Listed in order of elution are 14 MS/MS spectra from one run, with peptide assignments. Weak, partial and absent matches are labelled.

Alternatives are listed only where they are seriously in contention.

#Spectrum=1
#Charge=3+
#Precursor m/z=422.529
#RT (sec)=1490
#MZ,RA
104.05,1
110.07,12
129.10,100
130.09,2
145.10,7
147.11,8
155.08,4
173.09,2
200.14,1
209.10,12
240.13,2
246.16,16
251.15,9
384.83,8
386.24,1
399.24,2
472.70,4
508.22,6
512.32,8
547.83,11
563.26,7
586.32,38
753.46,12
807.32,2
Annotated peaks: 110.07 imm H | 129.10 y1-H2O | 130.09 y1-NH3 | 147.11 y1 | 251.15 b2 | 384.83 y10³⁺ | 472.70 y8²⁺ | 508.22 y9²⁺ | 563.26 y5 | 807.32 y7
Putative peptide: LHAHDEANQCK - very strong, 99%
Formula: C51H80N18O18S
Theoretical neutral mass: 1264.5619 Da
Explained intensity: 57%
Cleavages seen: 6 of 10
Source protein: Small ribosomal subunit protein uS17 (rpsQ, Q88QM6)
Protein positions: 47-57
Species: Pseudomonas putida

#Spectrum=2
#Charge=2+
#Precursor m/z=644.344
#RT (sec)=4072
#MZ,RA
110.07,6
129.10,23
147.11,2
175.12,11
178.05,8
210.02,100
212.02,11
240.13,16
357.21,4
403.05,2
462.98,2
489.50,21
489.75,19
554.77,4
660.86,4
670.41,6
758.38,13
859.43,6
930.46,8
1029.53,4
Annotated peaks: 129.10 y1-H2O | 147.11 y1 | 240.13 b2-H2O | 357.21 b3 | 758.38 y6 | 859.43 y7 | 930.46 y8 | 1029.53 y9
Putative peptide: EKVATPEWQAK with an M+1 precursor - very strong, 99%
Formula: C58H91N15O18
Theoretical neutral mass: 1285.6667 Da
Explained intensity: 28%
Cleavages seen: 5 of 10
Source protein: Probable malate:quinone oxidoreductase 2 (mqo2, Q88NF9)
Protein positions: 455-465
Species: Pseudomonas putida

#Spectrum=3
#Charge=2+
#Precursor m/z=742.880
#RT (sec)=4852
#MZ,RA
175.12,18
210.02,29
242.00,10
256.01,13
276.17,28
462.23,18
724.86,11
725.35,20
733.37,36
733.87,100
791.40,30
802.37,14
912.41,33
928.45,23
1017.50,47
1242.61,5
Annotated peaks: 175.12 y1 | 276.17 y2 | 462.23 y4 | 733.37 parent-H2O²⁺ | 733.87 parent-NH3²⁺ | 791.40 y7 | 928.45 y8 | 1242.61 y11
Putative peptide: QLNSLHTLDGETR with an M+1 precursor - very strong, 99%
Formula: C61H102N20O23
Theoretical neutral mass: 1482.7427 Da
Explained intensity: 59%
Cleavages seen: 6 of 12
Source protein: DUF7939 domain-containing protein (PP_2027, Q88LA8)
Protein positions: 69-81
Species: Pseudomonas putida

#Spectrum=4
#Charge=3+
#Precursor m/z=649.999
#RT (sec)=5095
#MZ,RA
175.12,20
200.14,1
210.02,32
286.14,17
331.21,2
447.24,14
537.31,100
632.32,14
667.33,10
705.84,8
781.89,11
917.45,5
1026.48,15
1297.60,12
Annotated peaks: 175.12 y1 | 286.14 b3 | 537.31 y5 | 632.32 y11²⁺ | 705.84 b13²⁺ | 781.89 y14²⁺ | 917.45 y17²⁺
Putative peptide: IGDVAEVHRGFNDPPAPR with an M+1 precursor - strong, 90%
Formula: C85H131N27O26
Theoretical neutral mass: 1945.9759 Da
Explained intensity: 67%
Cleavages seen: 6 of 17
Source protein: RND efflux transporter (PP_1517, Q88MQ3)
Protein positions: 257-274
Species: Pseudomonas putida

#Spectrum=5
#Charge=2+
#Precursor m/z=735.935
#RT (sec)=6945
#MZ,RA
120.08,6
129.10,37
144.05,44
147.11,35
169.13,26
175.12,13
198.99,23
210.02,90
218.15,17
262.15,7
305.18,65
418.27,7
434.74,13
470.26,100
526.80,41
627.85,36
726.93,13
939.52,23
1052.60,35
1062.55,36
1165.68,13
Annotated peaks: 129.10 y1-H2O | 147.11 y1 | 218.15 y2 | 305.18 y3 | 418.27 y4 | 434.74 b8²⁺ | 470.26 b9²⁺ | 526.80 b10²⁺ | 939.52 b9 | 1052.60 b10 | 1165.68 b11
Putative peptide: RLHGAYGLALISAK with an M+1 precursor - strong, 90%
Formula: C67H112N20O17
Theoretical neutral mass: 1468.8514 Da
Explained intensity: 57%
Cleavages seen: 6 of 13
Source protein: Glutamine--fructose-6-phosphate aminotransferase [isomerizing] (glmS, Q88BX8)
Protein positions: 153-166
Species: Pseudomonas putida

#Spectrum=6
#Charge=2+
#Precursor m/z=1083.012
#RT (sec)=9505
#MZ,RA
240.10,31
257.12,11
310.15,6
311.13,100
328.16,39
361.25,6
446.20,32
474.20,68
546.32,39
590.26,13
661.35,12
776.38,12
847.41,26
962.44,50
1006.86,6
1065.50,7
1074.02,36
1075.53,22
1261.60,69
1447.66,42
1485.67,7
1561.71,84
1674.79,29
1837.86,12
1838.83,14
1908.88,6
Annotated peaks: 240.10 b2-NH3 | 257.12 b2 | 310.15 b3-H2O | 311.13 b3-NH3 | 328.16 b3 | 361.25 y3 | 474.20 b4-NH3 | 546.32 y5 | 661.35 y6 | 776.38 y7 | 847.41 y8 | 962.44 y9 | 1074.02 parent-H2O²⁺ | 1075.53 y10 | 1261.60 y11 | 1447.66 y13 | 1561.71 y14 | 1674.79 y15 | 1837.86 y16 | 1908.88 y17
Putative peptide: QQAYINGEWLDADN[+0.9840]GQTIK - very strong, 99%
Formula: C94H141N25O34
Theoretical neutral mass: 2164.0073 Da
Explained intensity: 90%
Cleavages seen: 13 of 18
Source protein: Glutarate-semialdehyde dehydrogenase (davD, Q88RC0)
Protein positions: 11-29
Species: Pseudomonas putida

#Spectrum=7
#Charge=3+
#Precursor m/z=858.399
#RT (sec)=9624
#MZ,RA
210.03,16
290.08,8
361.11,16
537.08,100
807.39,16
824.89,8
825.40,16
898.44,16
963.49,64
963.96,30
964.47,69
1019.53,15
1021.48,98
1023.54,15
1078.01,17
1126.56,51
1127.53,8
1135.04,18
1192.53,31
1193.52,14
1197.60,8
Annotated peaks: 898.44 y15²⁺ | 963.96 y16²⁺ | 964.47 y16²⁺ M+1 | 1021.48 y17²⁺ | 1078.01 y18²⁺ | 1135.04 y19²⁺
Putative peptide: TSDNLDMFNGAPDRYDWKLEGK with an M+1 precursor - strong, 90%
Formula: C112H166N30O38S
Theoretical neutral mass: 2571.1700 Da
Explained intensity: 39%
Cleavages seen: 5 of 21
Source protein: DUF1329 domain-containing protein (PP_0766, Q88PT2)
Protein positions: 285-306
Species: Pseudomonas putida

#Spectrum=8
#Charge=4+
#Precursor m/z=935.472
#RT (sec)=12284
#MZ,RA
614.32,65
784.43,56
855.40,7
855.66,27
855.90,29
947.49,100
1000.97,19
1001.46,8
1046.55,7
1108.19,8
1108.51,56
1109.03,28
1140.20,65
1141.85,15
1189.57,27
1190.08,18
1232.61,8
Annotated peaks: 614.32 y5 | 784.43 y7 | 947.49 y8 | 1046.55 y9 | 1189.57 b21²⁺ | 1232.61 y11
Putative peptide: LQDATEWGKWYGQPHGAPELLKDAVYGLPEVNR with an M+1 precursor - weak, 55%

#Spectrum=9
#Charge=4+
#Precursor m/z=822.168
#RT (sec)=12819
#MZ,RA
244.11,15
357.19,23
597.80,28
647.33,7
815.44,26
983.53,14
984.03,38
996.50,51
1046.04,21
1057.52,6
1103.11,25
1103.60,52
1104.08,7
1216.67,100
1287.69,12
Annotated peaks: 597.80 b10²⁺ | 647.33 b11²⁺ | 996.50 y17²⁺ | 1046.04 y18²⁺
Putative peptide: RLIELMDDAHVIADTFRPC[+57.0215]ALTENSLQR with an M+1 precursor - weak, 60%

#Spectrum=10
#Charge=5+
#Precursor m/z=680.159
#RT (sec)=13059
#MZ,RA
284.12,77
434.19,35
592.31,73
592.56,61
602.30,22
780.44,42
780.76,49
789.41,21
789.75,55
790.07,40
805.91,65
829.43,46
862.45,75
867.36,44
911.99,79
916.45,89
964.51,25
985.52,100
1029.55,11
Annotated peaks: 284.12 int PDA | 789.41 y21³⁺ | 789.75 y21³⁺ M+1 | 805.91 y14²⁺ | 862.45 y15²⁺ | 911.99 y16²⁺ | 916.45 b10 | 985.52 y17²⁺ | 1029.55 b11
Putative peptide: SLGGIKDMGGLPDALFVIDVDHERIAITEANK with an M+2 precursor - weak, 60%

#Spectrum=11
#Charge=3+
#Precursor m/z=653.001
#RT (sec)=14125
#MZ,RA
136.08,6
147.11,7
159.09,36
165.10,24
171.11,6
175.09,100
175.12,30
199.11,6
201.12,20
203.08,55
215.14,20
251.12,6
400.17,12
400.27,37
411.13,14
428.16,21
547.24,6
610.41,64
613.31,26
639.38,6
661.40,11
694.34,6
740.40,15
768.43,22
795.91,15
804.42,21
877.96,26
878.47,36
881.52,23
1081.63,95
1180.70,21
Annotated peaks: 147.11 y1 | 171.11 int AV | 175.09 a2 | 201.12 int SL | 203.08 b2 | 428.16 int QN[-17.0265]MA | 639.38 y5 | 740.40 y13²⁺ | 768.43 y6 | 795.91 y14-NH3²⁺ | 804.42 y14²⁺ | 877.96 y15²⁺ | 878.47 y15²⁺ M+1 | 1081.63 y9 | 1180.70 y10
Putative peptide: AMFQN[-17.0265]MAVSLIEHELIK - moderate, 70%

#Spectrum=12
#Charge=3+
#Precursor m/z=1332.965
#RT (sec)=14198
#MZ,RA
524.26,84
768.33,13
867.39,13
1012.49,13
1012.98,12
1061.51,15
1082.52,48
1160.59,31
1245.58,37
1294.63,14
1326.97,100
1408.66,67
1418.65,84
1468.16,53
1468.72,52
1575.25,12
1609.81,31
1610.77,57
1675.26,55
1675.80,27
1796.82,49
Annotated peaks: 524.26 y3 | 768.33 y5 | 867.39 y6 | 1012.49 y16²⁺ | 1061.51 b10 | 1082.52 y8 | 1160.59 b11 | 1245.58 y9 | 1294.63 b25²⁺ | 1326.97 parent-NH3³⁺ | 1408.66 y10 | 1418.65 y24²⁺ | 1609.81 b16 | 1796.82 y14
Putative peptide: DSFGLKEANVVGGTYAFTDNLSTSLYYSKVEDYWR with an M+1 precursor - very weak, 35%; or DSFGLKEANVVGGTYAFTDN[+0.9840]LSTSLYYSKVEDYWR - very weak, 25%; or DSFGLKEAN[+0.9840]VVGGTYAFTDNLSTSLYYSKVEDYWR - very weak, 15%

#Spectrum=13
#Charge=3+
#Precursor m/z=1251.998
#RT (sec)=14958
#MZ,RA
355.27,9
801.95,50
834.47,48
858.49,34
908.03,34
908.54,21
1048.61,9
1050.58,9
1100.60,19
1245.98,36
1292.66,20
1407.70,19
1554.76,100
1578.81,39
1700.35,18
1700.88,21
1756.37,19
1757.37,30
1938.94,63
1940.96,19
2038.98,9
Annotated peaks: 355.27 b3 | 801.95 b15²⁺ | 834.47 y7 | 858.49 b16²⁺ | 908.03 b17²⁺ | 1048.61 y9 | 1100.60 b21²⁺ | 1245.98 parent-H2O³⁺ | 1292.66 y11 | 1407.70 y12 | 1554.76 y13 | 1578.81 y29²⁺ | 1700.35 y31²⁺ | 2038.98 y18
Putative peptide: IKINEGTVAAIQHINIVGN[+0.9840]NVFDDETLGQLFELK - very weak, 35%; or IKINEGTVAAIQHINIVGNNVFDDETLGQLFELK with an M+1 precursor - very weak, 35%; or IKINEGTVAAIQHINIVGNN[+0.9840]VFDDETLGQLFELK - very weak, 15%
Source protein: Outer membrane protein assembly factor BamA (bamA, Q88HI4)
Protein positions: 166-199
Species: Pseudomonas putida

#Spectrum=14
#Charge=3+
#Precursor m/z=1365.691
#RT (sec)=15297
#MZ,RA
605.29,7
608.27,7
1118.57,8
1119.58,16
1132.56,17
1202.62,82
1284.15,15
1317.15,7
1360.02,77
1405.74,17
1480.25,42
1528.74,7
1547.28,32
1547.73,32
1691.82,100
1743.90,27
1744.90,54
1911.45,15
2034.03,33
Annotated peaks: 605.29 y6 | 608.27 b5 | 1132.56 y11 | 1202.62 y23²⁺ | 1284.15 y24²⁺ | 1317.15 b23-H2O²⁺ | 1360.02 parent-NH3³⁺ | 1547.28 y28²⁺
Putative peptide: YTTNQPIAIHEFLYPLVQ[+0.9840]GYDSVALKADVELGGTDQK - weak, 50%

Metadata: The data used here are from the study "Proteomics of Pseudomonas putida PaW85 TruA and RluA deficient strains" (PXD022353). The specimen is from Pseudomonas putida KT2440. The sample: strain: PaW85 (KT2440 isogenic); material: whole cells; genotype: wild type; medium: M9 glucose + casamino acids; time: mid-log phase. The digestion used trypsin. MS/MS acquired on LTQ Orbitrap XL.